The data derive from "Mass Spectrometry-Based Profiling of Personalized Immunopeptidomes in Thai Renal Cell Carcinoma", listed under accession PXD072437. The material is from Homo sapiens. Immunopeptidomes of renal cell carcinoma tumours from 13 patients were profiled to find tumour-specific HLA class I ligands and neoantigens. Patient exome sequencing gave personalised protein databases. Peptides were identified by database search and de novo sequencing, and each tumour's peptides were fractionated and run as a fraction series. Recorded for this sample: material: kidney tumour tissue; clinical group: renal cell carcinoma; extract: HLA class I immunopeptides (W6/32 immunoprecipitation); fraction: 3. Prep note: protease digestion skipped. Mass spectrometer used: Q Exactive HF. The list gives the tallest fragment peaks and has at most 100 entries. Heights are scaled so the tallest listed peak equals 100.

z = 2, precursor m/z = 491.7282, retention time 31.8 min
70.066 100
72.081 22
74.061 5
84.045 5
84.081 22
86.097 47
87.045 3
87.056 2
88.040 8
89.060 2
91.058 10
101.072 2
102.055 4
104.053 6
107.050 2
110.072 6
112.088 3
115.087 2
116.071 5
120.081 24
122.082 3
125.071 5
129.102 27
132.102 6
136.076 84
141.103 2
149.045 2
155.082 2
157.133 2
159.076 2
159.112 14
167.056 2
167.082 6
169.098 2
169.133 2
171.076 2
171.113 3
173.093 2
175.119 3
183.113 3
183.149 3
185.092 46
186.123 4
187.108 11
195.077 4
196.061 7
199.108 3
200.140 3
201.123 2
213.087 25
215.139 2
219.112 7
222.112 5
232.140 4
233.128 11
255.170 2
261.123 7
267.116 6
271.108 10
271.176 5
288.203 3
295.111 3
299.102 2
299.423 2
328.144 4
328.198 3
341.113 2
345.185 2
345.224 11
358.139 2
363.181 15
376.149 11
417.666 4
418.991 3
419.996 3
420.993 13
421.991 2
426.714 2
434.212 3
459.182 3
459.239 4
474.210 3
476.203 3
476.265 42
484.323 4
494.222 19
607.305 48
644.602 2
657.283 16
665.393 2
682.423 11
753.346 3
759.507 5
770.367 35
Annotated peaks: 132.102 is y1 +I, 288.203 is y2 +R, 345.224 is y3 +G, 476.265 is y4 +M, 607.305 is y5 +M, 770.367 is y6 +Y, 434.212 is y7(2+) +P, 213.087 is b2 +DP, 376.149 is b3 +Y, 271.176 is y2-17, 328.198 is y3-17, 459.239 is y4-17, 753.346 is y6-17, 195.077 is b2-18, 358.139 is b3-18, 417.666 is b7-17(2+), 88.040 is a1, 185.092 is a2, 233.128 is internal-PY-28, 261.123 is internal-PY, 267.116 is internal-YM-28, 295.111 is internal-YM, 70.066 is imm. P, 86.097 is imm. L/I, 104.053 is imm. M, 112.088 is imm. R-17, 136.076 is imm. Y
Best match: DPYMMGRI (0.99)
Modified residues: none
Calculated mass: 981.4412 Da
Error: +0.6 ppm
Intensity explained: 58%
Cleavages seen: 7 of 7
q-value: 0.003
Residues whose order the peaks leave open: none